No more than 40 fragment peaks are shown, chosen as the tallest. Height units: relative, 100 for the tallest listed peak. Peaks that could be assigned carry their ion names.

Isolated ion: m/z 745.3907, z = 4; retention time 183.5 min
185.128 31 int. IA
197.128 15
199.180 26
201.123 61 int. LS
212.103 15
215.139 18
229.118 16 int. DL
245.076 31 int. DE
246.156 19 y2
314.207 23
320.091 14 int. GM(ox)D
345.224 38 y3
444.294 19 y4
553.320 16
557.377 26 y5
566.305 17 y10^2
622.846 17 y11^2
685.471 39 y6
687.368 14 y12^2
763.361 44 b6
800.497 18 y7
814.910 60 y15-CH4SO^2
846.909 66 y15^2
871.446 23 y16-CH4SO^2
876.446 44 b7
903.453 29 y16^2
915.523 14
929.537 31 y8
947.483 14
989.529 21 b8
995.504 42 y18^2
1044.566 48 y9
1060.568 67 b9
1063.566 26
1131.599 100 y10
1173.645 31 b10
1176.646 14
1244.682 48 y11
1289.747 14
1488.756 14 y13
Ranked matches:
1) YKDLQDIIAILGM(ox)DELSDEDKLVVAR (0.99)
Modifications: oxidation on M13 | Calculated monoisotopic mass: 2977.5318 Da | Mass error: +0.6 ppm | Backbone bonds with an ion: 18 of 25 | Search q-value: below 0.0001 | Protein: ATP synthase subunit beta 2 (atpD2, Q8KAC9) | Protein positions: 370-395 | Observed mass: 2977.534 Da

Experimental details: This one is from Chlorobaculum tepidum TLS. Conditions of this sample: material: whole cell lysate; time: 20 hours post incubation. Protein digestion was performed with trypsin. Fragmented by HCD.